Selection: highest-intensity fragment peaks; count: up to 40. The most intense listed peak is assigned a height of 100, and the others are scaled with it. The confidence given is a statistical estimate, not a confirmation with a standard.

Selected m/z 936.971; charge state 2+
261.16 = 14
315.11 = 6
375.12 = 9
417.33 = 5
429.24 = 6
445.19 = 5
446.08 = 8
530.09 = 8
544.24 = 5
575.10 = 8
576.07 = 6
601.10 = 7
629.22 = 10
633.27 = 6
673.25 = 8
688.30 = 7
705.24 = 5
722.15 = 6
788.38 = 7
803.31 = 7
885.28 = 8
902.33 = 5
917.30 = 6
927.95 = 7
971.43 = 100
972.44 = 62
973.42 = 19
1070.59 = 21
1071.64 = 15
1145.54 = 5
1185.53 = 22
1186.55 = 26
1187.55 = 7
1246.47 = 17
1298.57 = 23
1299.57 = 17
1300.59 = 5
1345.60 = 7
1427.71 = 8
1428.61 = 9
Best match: MENAELDVPIQSIFTR[+10.0083]
P(correct): 99%
Alternatives: none in contention
Modified residues: a heavy SILAC label on R16
Calculated monoisotopic mass: 1871.9327 Da
Intensity explained: 68%
Backbone bonds with an ion: 8 of 15
Observed mass: 1871.927 Da
Order not shown by the fragments: M1-E2, P9-Q11, S12-R16
Peak annotations:
- y5, 633.27
- y8, 971.43
- y9, 1070.59
- y10, 1185.53
- y11, 1298.57
- y12, 1427.71
- b2, 261.16
- b3, 375.12
- b4, 446.08
- b5, 575.10
- b6, 688.30
- b7, 803.31
- b8, 902.33
- b4-NH3, 429.24
- b8-NH3, 885.28
- precursor-H2O^2, 927.95
- y8 13C, 972.44
- y9 13C, 1071.64
- y11 13C, 1299.57
- y12 13C, 1428.61

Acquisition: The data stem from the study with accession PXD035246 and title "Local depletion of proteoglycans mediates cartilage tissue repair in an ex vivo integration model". Sample: Sus scrofa domesticus. Experimental condition: material: articular cartilage explant; medium: SILAC DMEM with 10% dialyzed FBS, heavy arginine and lysine. Proteins were proteolysed with trypsin. Instrument and fragmentation method: Orbitrap Fusion Lumos, HCD. MS2 resolution: low (0.5 m/z tolerance).